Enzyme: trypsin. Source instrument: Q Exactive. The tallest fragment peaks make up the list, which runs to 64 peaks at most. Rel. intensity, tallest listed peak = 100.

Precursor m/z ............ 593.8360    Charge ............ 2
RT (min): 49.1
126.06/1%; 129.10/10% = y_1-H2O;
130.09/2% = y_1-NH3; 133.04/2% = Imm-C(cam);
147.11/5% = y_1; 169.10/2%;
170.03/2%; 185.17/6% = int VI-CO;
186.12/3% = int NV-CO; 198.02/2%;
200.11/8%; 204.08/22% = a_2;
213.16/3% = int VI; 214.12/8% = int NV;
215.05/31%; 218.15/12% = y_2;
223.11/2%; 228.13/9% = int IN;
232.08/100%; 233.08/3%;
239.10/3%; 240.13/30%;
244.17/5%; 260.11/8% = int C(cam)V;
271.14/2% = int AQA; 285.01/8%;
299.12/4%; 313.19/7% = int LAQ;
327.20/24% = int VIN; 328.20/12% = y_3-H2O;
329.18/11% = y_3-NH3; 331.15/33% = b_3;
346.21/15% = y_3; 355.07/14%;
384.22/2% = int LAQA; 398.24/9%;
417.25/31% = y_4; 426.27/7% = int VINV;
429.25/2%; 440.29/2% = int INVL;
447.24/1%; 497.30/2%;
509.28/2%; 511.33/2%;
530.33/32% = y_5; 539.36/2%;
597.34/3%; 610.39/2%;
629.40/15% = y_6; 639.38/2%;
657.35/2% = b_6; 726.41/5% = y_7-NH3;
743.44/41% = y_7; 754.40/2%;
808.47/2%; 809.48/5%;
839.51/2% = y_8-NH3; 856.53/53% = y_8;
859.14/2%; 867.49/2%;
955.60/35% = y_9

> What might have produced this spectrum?
AC(cam)VINVLAQAK (very strong)

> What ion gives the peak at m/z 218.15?
The peak at m/z 218.15 is y_2: the last 2 residues (AK), charge 1+.

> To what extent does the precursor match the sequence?
The calculated m/z is 593.8343, so the error is +2.9 ppm.

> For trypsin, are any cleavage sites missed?
There are none.

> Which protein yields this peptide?
Endoribonuclease L-PSP/chorismate mutase-like domain-containing protein (BruAb1_1171, Q57CX4), residues 70 to 80.